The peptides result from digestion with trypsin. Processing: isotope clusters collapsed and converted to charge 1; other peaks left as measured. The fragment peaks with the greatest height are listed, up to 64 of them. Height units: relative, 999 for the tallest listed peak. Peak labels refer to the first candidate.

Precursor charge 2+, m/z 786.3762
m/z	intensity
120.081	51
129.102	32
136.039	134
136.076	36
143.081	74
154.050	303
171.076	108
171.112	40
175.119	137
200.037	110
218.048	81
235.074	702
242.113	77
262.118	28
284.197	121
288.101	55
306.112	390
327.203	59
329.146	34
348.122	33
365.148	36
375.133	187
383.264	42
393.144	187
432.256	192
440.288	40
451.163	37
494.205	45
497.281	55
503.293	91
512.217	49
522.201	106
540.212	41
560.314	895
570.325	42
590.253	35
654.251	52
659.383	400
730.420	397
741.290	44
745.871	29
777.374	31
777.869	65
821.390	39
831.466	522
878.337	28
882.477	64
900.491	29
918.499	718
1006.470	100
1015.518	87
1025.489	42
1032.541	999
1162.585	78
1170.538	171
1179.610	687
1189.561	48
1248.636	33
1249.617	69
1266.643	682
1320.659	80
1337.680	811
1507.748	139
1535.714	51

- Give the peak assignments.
  - y_1 +R, 175.119
- y_4 +GSI, 432.256
- y_5 +A, 503.293
- y_6 +G, 560.314
- y_7 +V, 659.383
- y_8 +A, 730.420
- y_9 +T, 831.466
- y_10 +S, 918.499
- y_11 +N, 1032.541
- y_12 +F, 1179.610
- y_13 +S, 1266.643
- y_14 +A, 1337.680
- b_2 +SM[+15.9949], 235.074
- b_3 +A, 306.112
- b_4 +S, 393.144
- b_5 +F, 540.212
- b_6 +N, 654.251
- b_7 +S, 741.290
- y_10-H2O, 900.491
- y_11-NH3, 1015.518
- y_12-NH3, 1162.585
- y_13-H2O, 1248.636
- y_13-NH3, 1249.617
- y_14-NH3, 1320.659
- b_2-CH4SO, 171.076
- b_3-CH4SO, 242.113
- b_3-H2O, 288.101
- b_4-CH4SO, 329.146
- b_4-H2O, 375.133
- b_5-H2O, 522.201
- b_6-CH4SO, 590.253
- a_4, 365.148
- a_5, 512.217
- prec-H2O^2, 777.374
- prec-NH3^2, 777.869
- internal AV, 171.112
- internal FN, 262.118
- imm F, 120.081

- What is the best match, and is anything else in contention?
  SM[+15.9949]ASFNSTAVGAGSIR
Posterior probability: 99%

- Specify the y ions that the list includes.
  y1, y4, y5, y6, y7, y8, y9, y10, y11, y12, y13 and y14.

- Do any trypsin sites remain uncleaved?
  Missed sites: 0.

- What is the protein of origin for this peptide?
  Interferon-induced guanylate-binding protein 1-like (LOC104213313, A0A1U7VGX1, Nicotiana sylvestris), residues 396 to 411; number of other genes with the same peptide: 1.

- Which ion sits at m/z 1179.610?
  m/z 1179.610 is y_12: the last 12 residues (FNSTAVGAGSIR), charge 1+.